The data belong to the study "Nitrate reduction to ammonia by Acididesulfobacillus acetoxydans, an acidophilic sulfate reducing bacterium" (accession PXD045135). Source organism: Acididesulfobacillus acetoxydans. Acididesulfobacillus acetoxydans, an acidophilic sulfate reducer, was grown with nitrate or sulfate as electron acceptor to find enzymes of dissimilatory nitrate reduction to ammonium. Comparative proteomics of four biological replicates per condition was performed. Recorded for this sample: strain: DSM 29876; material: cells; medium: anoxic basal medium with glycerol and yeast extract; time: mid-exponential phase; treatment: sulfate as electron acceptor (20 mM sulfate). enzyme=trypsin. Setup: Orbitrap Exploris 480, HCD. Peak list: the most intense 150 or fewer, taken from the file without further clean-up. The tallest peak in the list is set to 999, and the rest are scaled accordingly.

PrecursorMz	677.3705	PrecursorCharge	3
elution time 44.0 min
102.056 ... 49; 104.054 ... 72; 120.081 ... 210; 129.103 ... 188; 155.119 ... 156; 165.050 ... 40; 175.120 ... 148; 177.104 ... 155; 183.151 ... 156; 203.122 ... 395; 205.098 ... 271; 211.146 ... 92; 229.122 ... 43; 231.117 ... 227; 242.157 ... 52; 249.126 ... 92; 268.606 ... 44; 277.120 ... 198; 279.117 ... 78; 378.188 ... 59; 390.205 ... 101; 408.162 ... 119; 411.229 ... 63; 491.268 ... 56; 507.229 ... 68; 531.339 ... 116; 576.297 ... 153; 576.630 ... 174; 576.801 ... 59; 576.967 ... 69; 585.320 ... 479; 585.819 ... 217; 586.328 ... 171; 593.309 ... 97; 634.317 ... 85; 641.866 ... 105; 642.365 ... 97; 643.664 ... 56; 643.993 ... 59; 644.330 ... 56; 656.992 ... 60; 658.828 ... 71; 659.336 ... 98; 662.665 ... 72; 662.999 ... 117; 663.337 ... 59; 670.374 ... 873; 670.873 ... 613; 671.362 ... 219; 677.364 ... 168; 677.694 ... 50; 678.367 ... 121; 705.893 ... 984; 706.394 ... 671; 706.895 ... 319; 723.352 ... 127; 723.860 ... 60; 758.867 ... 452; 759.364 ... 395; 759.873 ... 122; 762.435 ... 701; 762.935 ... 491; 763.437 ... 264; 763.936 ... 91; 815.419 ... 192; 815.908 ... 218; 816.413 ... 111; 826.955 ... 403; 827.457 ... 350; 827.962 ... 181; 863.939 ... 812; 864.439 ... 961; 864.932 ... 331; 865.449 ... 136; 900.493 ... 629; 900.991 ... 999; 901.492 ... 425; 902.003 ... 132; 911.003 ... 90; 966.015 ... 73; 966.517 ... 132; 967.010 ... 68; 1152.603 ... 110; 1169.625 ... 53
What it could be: {"VMFELAGIPEEVAREALR": "99%"}
Mods: none; Chemical formula: C90H148N24O27S; Monoisotopic mass: 2029.0666 Da; Mass error: +11.3 ppm; Protein match: Large ribosomal subunit protein uL16 (rplP, A0A8S0W1Z0); Position in protein: 102-119; Organism: Acididesulfobacillus acetoxydans
Peak labels:
y1: 175.120
y10: 1169.625
y10 2+: 585.320
y11 2+: 641.866
y12 2+: 670.374
y13 2+: 705.893
y14 2+: 762.435
y15 2+: 826.955
y16 2+: 900.493
y17 2+: 966.015
b2: 231.117
b3: 378.188
b4: 507.229
y10-NH3: 1152.603
a2: 203.122
precursor-H2O 3+: 671.362
precursor 3+: 677.364
IP-CO internal: 183.151
IP internal: 211.146
EV internal: 229.122
FE-CO internal: 249.126
FE internal: 277.120
MF internal: 279.117
FEL internal: 390.205
MFE internal: 408.162
immonium E: 102.056
immonium M: 104.054
immonium F: 120.081
y10 2+ iso1: 585.819
y11 2+ iso1: 642.365
y12 2+ iso1: 670.873
precursor 3+ iso1: 677.694
y13 2+ iso1: 706.394
y13 2+ iso2: 706.895
y14 2+ iso1: 762.935
y14 2+ iso2: 763.437
y14 2+ iso3: 763.936
y15 2+ iso1: 827.457
y15 2+ iso2: 827.962
y16 2+ iso1: 900.991
y16 2+ iso2: 901.492
y17 2+ iso1: 966.517